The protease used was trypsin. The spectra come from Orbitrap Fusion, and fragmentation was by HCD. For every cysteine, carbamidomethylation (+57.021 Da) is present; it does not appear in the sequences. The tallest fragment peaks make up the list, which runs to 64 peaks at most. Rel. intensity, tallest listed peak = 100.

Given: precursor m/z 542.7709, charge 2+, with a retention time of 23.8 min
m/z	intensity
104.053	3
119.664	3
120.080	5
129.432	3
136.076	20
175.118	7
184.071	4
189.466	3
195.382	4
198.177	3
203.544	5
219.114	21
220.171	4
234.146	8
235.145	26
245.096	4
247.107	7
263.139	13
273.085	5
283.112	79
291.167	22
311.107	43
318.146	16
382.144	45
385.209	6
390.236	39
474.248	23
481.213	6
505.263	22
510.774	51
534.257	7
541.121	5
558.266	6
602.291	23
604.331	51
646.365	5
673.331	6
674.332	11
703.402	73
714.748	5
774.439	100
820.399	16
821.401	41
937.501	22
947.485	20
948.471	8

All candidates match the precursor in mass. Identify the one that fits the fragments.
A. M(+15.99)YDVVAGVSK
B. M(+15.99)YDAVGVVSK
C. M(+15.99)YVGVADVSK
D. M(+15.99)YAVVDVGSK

Choice D, M(+15.99)YAVVDVGSK.

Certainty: confident
Peak identities: 774.44 is y8, 283.11 is a2, 703.40 is y7, 510.77 is precursor-CH4SO²⁺, 604.33 is y6, 382.14 is b3, 311.11 is b2, 390.24 is y4, 505.26 is y5, 291.17 is y3, 937.50 is y9, 136.08 is Y immonium, 318.15 is b3-CH4SO, 234.15 is y2, 534.26 is precursor-NH3²⁺, 247.11 is b2-CH4SO, 481.21 is b4, 385.21 is internal AVVD, 104.05 is M immonium